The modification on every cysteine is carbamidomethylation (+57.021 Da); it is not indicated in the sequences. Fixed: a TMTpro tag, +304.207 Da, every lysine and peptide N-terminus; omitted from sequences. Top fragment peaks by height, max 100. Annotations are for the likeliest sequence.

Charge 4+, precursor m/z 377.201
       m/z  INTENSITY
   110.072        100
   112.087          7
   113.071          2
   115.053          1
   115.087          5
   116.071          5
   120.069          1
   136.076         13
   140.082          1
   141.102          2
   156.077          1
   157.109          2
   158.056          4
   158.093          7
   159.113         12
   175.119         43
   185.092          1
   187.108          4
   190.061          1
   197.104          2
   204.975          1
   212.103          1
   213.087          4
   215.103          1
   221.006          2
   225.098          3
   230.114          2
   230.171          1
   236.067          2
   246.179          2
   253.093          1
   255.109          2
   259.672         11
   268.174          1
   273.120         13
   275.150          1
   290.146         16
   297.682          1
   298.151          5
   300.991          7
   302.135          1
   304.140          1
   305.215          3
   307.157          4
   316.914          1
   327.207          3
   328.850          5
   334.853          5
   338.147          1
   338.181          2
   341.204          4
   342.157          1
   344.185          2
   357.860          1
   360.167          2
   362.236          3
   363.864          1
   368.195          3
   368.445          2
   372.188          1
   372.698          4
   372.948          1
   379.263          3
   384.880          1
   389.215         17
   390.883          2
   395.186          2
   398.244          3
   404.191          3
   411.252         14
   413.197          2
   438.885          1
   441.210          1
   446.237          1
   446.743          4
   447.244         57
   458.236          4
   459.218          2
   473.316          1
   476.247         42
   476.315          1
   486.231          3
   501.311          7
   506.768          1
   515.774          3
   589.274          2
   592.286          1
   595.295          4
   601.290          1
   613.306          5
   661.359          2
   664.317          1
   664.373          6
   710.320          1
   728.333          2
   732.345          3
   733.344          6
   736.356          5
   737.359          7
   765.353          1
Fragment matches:
175.119  y(1) +R
290.146  y(2) +D
389.215  y(3) +V
476.247  y(4) +S
613.306  y(5) +H
307.157  y(5) 2+
728.333  y(6) +D
413.197  y(7) 2+ +P
362.236  b(1) +G
259.672  b(2) 2+ +R
341.204  b(3) 2+ +Y
447.244  b(5) 2+ +PD
515.774  b(6) 2+ +H
344.185  b(6) 3+
157.109  y(1)-H2O
158.093  y(1)-NH3
273.120  y(2)-NH3
372.188  y(3)-NH3
458.236  y(4)-H2O
459.218  y(4)-NH3
230.114  y(4)-NH3 2+
595.295  y(5)-H2O
298.151  y(5)-H2O 2+
710.320  y(6)-H2O
404.191  y(7)-H2O 2+
501.311  b(2)-NH3
664.373  b(3)-NH3
506.768  b(6)-H2O 2+
372.698  parent-H2O 4+
159.113  int(SV-CO)
185.092  int(PD-CO)
187.108  int(SV)
197.104  int(HS-CO)
213.087  int(PD)
215.103  int(VD)
225.098  int(HS)
253.093  int(DH)
302.135  int(SVD)
110.072  imm(H)
112.087  imm(R-NH3)
136.076  imm(Y)
305.215  intact tag
372.948  parent-H2O 4+ iso1
Proposed peptide: GRYPDHSVDR (very high, 99%)
Molecular formula: C58[13C]7H101N19[15N]2O20; Bonds covered: 9 of 9; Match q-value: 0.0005; Protein: Scaffold attachment factor B1 (SAFB, Q15424); Protein positions: 755-764; Protein's organism: Homo sapiens; Order not fixed by the main ion series: none

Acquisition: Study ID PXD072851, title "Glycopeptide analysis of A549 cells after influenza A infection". Host proteins cross-linked to influenza A haemagglutinin were knocked down by siRNA in A549 cells, and the effect on the host proteome and on haemagglutinin glycosylation after infection was measured. Full proteome and glycopeptide-enriched samples were TMT-labelled, pooled and pre-fractionated before LC-MS/MS; these runs are full-proteome fractions of one TMT set. Conditions of this sample: organism: Homo sapiens; influenza A virus; strain: A549; material: cells; fraction: F13. Proteolysis: trypsin. Fragmentation was done with HCD.